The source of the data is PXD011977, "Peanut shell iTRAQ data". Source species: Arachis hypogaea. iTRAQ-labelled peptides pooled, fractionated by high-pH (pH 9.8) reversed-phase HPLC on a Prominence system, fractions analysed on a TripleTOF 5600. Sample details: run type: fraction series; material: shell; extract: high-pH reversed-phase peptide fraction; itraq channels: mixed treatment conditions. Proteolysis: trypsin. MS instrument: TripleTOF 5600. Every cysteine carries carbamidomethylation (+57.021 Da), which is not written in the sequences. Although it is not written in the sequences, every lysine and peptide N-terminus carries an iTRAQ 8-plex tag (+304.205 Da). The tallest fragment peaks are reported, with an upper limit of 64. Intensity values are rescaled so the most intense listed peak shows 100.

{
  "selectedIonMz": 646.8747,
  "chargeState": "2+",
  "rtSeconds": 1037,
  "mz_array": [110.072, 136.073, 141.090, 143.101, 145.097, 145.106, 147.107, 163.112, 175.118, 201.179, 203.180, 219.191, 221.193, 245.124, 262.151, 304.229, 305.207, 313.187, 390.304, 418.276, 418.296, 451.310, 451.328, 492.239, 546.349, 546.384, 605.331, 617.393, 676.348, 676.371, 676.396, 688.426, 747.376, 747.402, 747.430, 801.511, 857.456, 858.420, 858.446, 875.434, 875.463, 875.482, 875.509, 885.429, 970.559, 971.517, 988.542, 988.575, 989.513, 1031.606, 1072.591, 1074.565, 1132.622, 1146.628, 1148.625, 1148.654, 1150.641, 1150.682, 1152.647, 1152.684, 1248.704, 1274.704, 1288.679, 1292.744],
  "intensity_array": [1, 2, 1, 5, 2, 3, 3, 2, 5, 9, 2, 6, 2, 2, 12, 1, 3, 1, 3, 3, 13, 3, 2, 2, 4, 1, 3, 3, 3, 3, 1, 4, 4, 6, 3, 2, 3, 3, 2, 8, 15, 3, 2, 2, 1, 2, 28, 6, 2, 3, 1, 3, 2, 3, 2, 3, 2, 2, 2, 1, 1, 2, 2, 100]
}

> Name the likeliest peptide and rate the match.
IQAALTESR
ID confidence: 99%
Close rivals: none close

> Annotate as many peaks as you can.
175.118: y1, 262.151: y2, 492.239: y4, 605.331: y5, 676.371: y6, 747.402: y7, 875.463: y8, 418.296: b1, 546.349: b2, 617.393: b3, 688.426: b4, 801.511: b5, 1031.606: b7, 245.124: y2-NH3, 857.456: y8-H2O, 858.420: y8-NH3, 390.304: a1, 1292.744: precursor

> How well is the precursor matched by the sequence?
The deviation from the calculated m/z of 646.8774 is -4.2 ppm.

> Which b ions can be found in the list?
b1, b2, b3, b4, b5 and b7.

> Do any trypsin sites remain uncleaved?
No.